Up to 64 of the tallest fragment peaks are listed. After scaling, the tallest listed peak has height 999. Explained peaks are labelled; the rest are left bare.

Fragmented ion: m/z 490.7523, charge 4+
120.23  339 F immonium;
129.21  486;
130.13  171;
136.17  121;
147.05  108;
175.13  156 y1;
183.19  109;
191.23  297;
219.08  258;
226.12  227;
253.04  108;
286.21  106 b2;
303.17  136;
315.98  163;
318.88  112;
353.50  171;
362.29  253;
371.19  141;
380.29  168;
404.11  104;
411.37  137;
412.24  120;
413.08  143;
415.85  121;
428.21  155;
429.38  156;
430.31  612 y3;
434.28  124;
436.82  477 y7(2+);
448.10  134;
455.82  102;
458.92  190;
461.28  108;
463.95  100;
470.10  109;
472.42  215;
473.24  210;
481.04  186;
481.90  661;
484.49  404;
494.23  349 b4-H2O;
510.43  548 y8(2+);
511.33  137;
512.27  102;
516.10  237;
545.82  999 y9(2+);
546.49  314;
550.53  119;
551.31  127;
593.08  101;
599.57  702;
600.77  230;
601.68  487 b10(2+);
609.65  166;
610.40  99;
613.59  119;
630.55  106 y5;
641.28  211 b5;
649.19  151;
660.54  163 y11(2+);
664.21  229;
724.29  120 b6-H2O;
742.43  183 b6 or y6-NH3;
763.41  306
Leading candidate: ERPEETQAFIEAERVR
Match confidence: very strong
Mods: none; Formula: C83H134N26O29; Mass error: -0.5 ppm; Share of listed intensity explained: 33%; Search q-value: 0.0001; Precursor neutral mass: 1958.980 Da; Order taken from the database: E1-R2, P3-E5, T6-Q7, A12-E13, R14-V15

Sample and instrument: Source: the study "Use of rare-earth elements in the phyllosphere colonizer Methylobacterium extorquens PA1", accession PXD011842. Taxon: Methylorubrum extorquens PA1. Conditions of this sample: strain: PA1; material: bacterial cells; setting: in planta (Arabidopsis thaliana phyllosphere). The peptides come from proteins digested with trypsin. Fragmentation by HCD; spectra measured on Orbitrap Fusion. Fragments were measured at unit resolution, so match them within 0.5 m/z.